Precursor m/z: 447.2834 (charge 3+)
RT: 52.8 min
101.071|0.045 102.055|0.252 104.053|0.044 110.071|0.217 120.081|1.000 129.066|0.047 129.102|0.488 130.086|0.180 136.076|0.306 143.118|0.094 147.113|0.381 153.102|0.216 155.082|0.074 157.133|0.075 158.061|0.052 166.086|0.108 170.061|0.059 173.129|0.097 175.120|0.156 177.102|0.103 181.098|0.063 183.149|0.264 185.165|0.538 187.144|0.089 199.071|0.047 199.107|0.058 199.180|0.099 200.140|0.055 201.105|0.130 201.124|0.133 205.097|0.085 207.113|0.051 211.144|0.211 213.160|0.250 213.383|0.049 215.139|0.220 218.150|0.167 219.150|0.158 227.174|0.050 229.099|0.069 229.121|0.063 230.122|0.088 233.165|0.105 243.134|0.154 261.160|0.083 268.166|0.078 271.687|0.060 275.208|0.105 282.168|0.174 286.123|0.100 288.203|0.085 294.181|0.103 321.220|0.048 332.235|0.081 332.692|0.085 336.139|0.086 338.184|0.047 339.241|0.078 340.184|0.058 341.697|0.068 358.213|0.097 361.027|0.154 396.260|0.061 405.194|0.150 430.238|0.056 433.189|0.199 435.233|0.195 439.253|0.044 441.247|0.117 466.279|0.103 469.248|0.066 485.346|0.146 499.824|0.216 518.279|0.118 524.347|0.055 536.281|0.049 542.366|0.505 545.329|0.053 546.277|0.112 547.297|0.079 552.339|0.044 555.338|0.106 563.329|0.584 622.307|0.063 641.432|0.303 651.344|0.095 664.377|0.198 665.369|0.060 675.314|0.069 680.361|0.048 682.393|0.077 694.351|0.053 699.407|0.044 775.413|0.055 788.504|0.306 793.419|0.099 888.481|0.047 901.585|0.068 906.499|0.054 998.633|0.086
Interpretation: VLEPLFVGPLKK
Assignment confidence: 99%
Mods: none
Elemental formula: C66H110N14O15
Calculated mass: 1338.8275 Da
Precursor mass error: +0.6 ppm
Intensity explained: 41%
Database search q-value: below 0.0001
Measured neutral mass: 1338.828 Da
Labelled peaks: Imm-F = 120.081; a_2 = 185.165; y_5 = 542.366; y_1-H2O = 129.102; y_1 = 147.113; y_7 = 788.504; y_6 = 641.432; Imm-E = 102.055; b_2 = 213.160; y_9(2+) = 499.824; y_1-NH3 = 130.086; y_4 = 485.346; y_10-H2O(2+) = 555.338; y_2 = 275.208; internal PLF = 358.213; y_9 = 998.633; internal GPL = 268.166; internal PLK = 339.241; y_8 = 901.585; internal GPLK = 396.260; y_5(2+) = 271.687; internal LEP = 340.184; a_5 = 524.347; y_6(2+) = 321.220; b_6 = 699.407; b_4 = 439.253; b_5 = 552.339

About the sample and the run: Sample from Maribacter sp. MAR_2009_72. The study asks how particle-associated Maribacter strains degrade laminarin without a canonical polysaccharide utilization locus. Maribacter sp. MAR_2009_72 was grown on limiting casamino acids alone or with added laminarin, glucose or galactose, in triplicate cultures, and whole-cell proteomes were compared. Sample conditions: strain: MAR_2009_72 (DSM 29384); material: cells; medium: HaHa_100V with 0.3 g/L casamino acids; treatment: galactose; dose: 2 g/L; time: harvest at OD600 0.25. Digest: trypsin. Precursors were fragmented using HCD; instrument: Q Exactive HF.